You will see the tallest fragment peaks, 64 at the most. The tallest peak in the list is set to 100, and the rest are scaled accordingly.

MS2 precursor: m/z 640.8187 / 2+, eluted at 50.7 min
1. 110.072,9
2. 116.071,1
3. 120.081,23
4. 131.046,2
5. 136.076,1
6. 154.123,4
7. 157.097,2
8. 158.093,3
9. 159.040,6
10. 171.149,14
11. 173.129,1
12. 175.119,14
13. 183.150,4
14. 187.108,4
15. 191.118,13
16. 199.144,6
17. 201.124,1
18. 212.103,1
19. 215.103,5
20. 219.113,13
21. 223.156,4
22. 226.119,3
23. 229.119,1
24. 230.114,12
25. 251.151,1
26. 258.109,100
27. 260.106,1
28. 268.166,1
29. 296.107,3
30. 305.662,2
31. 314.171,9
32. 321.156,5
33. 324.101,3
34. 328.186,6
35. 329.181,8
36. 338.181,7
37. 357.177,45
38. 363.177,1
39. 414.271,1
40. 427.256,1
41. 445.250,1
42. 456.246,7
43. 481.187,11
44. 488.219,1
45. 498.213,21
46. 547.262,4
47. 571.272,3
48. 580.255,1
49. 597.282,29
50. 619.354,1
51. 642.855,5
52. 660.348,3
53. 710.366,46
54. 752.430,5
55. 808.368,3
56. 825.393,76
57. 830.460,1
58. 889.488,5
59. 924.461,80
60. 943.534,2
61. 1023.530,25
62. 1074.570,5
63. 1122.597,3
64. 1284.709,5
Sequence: (+43.01)-DVVVDLVC(+57.02)YR 90%
Mods: carbamylation on the N-terminus and carbamidomethylation on C8
Monoisotopic mass: 1279.6231 Da
Backbone bonds with an ion: 9 of 9
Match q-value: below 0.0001
Order taken from the database: none
Explained peaks: 131.046 [a1], 136.076 [imm Y], 158.093 [y1-NH3], 159.040 [b1], 171.149 [internal VV-CO], 175.119 [y1], 187.108 [internal VD-CO], 199.144 [internal VV], 201.124 [internal DL-CO], 215.103 [internal VD], 229.119 [internal DL], 230.114 [a2], 258.109 [b2], 260.106 [internal VC(+57.02)], 296.107 [internal C(+57.02)Y-CO], 314.171 [internal VVD], 321.156 [y2-NH3], 324.101 [internal C(+57.02)Y], 328.186 [internal VDL], 329.181 [a3], 338.181 [y2], 357.177 [b3], 427.256 [internal VVDL], 456.246 [b4], 481.187 [y3-NH3], 488.219 [internal DLVC(+57.02)], 498.213 [y3], 571.272 [b5], 580.255 [y4-NH3], 597.282 [y4], 710.366 [y5], 808.368 [y6-NH3], 825.393 [y6], 924.461 [y7], 1023.530 [y8], 1122.597 [y9]

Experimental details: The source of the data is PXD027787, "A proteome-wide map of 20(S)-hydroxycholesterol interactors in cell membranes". Sample organism: Mus musculus. Conditions of this sample: strain: NIH3T3; material: cell lysate; extract: biotinylated 20(S)-hydroxycholesterol probe pulldown. The digestion used trypsin. MS2 fragmentation method: HCD.